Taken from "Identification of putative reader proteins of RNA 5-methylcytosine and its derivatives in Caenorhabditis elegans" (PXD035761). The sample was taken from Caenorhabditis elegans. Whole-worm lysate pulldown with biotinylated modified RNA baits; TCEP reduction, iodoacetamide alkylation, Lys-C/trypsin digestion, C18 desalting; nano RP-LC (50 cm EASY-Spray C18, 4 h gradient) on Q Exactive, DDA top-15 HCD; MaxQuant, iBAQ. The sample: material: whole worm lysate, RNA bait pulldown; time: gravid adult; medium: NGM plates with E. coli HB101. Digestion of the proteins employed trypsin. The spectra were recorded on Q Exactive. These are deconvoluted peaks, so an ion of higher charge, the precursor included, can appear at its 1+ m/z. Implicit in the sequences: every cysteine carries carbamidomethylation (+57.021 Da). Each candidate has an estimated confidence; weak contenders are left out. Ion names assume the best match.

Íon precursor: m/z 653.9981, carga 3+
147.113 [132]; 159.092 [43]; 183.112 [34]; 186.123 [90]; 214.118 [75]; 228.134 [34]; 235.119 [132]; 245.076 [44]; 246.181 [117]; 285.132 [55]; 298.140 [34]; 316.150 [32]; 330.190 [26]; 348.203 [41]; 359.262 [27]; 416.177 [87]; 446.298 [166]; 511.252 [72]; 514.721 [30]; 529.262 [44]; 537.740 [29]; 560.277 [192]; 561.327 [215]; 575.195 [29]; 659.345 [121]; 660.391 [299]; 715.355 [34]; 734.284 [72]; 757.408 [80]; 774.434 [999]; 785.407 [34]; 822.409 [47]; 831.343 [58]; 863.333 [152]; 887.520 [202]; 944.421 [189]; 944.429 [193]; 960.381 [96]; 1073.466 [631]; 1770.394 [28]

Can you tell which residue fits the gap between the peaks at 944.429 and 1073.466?
The peaks are 129.037 apart, matching glutamate (E) with residue mass 129.043.

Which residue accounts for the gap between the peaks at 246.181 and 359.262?
That is a gap of 113.081, so it matches leucine or isoleucine (L/I) (residue mass 113.084).

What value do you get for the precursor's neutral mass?
1958.972 Da, which is the difference m/z − 1.00728 multiplied by 3.

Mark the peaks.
{"y1 +K": 147.11, "y2 +V": 246.18, "y3 +L": 359.26, "y4 +S": 446.30, "y5 +D": 561.33, "y6 +V": 660.39, "y7 +N": 774.43, "y8 +I": 887.52, "b3 +IPH": 348.20, "b6 +FGY": 715.36, "b8 +ND": 944.43, "b9 +E": 1073.47, "y7-17": 757.41, "b3-18": 330.19, "NV-28 internal": 186.12, "NV internal": 214.12, "IN internal": 228.13, "PH internal": 235.12, "DE internal": 245.08, "HF internal": 285.13, "DSL-18 internal": 298.14, "DSL internal": 316.15, "NVDS internal": 416.18}

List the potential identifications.
IPHFGYNDEINVDSLVK - high

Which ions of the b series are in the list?
b3, b6, b8 and b9.